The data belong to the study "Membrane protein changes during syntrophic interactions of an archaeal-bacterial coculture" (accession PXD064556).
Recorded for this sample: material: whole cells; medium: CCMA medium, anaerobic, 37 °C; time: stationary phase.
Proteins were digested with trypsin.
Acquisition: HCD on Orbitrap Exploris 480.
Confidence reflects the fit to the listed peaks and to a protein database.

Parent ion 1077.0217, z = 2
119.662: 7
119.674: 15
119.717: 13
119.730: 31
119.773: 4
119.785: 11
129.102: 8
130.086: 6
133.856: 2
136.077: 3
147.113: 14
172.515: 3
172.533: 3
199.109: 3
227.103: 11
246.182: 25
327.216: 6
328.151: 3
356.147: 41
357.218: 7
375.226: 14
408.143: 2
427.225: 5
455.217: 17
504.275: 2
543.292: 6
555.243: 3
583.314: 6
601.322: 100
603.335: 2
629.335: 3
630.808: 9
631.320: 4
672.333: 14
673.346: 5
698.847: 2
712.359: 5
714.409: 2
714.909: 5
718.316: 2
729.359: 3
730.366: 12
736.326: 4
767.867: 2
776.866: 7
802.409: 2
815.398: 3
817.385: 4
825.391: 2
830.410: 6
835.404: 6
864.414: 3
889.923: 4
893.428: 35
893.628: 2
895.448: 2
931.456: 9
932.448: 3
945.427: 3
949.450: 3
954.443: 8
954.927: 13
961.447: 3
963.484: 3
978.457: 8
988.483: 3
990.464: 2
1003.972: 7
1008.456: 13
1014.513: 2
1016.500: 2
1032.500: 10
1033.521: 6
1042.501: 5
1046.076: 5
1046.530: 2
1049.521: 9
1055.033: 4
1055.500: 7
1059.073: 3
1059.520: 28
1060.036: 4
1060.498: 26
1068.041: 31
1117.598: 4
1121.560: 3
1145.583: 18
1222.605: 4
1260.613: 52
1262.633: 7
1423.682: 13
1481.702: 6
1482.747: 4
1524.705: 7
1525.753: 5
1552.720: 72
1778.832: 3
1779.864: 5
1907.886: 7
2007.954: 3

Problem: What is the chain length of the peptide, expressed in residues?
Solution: Its length is 19 residues.

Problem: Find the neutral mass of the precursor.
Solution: In daltons, 2152.029, from (m/z − 1.00728) × 2.

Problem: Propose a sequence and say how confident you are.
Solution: LGRSEEGTTTLDYEPEEVK, probability 99%

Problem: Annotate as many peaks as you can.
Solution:
y1: 147.113
y2: 246.182
y3: 375.226
y4: 504.275
y5: 601.322
y6: 730.366
y7: 893.428
y8: 1008.456
y9: 1121.560
y10: 1222.605
y13: 1481.702
b3: 327.216
b5: 543.292
b6: 672.333
b7: 729.359
b8: 830.410
b9: 931.456
b10: 1032.500
b11: 1145.583
b12: 1260.613
b12++: 630.808
b13: 1423.682
b14: 1552.720
b14++: 776.866
b15++: 825.391
b16: 1778.832
b16++: 889.923
b17: 1907.886
b17++: 954.443
b18++: 1003.972
y1-H2O: 129.102
y1-NH3: 130.086
y3-H2O: 357.218
y5-H2O: 583.314
y6-H2O: 712.359
y8-H2O: 990.464
b14-H2O++: 767.867
b17-H2O++: 945.427
a8: 802.409
a11: 1117.598
internal EP-CO: 199.109
internal EP: 227.103
internal EPE: 356.147
internal DYE: 408.143
internal PEEV: 455.217
imm Y: 136.077

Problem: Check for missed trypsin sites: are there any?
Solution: It contains 1, located after R3.

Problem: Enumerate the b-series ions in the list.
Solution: b3, b5, b6, b7, b8, b9, b10, b11, b12, b13, b14, b15, b16, b17 and b18.

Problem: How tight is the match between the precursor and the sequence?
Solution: Compared with the calculated m/z (1077.0159), the error amounts to +5.4 ppm.